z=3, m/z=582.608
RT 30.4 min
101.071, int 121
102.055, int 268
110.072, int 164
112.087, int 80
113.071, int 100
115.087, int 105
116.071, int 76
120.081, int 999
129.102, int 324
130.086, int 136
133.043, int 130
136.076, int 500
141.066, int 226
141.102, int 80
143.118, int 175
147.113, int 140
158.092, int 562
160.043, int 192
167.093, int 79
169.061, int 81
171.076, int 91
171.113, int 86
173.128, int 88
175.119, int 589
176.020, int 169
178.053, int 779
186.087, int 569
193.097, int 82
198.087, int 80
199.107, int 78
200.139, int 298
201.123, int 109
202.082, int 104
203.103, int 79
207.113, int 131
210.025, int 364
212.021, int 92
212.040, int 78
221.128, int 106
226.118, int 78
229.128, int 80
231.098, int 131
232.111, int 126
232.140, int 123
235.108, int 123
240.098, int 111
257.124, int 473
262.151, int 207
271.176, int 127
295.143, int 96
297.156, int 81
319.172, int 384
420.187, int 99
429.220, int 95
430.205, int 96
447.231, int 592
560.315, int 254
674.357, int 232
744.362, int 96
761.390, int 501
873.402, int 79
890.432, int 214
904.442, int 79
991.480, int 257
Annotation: {"immonium Q": 101.071, "immonium E": 102.055, "immonium R-NH3": 112.087, "immonium F": 120.081, "immonium Y": 136.076, "a2": 158.092, "b2-NH3": 169.061, "y1": 175.119, "b2": 186.087, "internal SN": 202.082, "internal TE-CO": 203.103, "internal AY-CO": 207.113, "a3": 229.128, "internal TE": 231.098, "y2": 232.140, "internal AY": 235.108, "b3-NH3": 240.098, "b3": 257.124, "y3": 319.172, "b4": 420.187, "y4-H2O": 429.220, "y4-NH3": 430.205, "y4": 447.231, "y5": 560.315, "y6": 674.357, "y7-NH3": 744.362, "y7": 761.390, "y8-NH3": 873.402, "y8": 890.432, "y9": 991.480}
Matches:
- NAAYSTFTESNIQSGR | confident, 99%
PTMs: none
Elemental formula: C73H112N22O28
Monoisotopic mass: 1744.8016 Da
Share of listed intensity explained: 61%
Neutral mass: 1744.802 Da

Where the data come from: This sample is of Macrostomum lignano origin. Conditions of this sample: strain: DV1; material: adhesive footprints. Digestion of the proteins employed trypsin. Peptides were fragmented with HCD and the spectra were recorded on Q Exactive.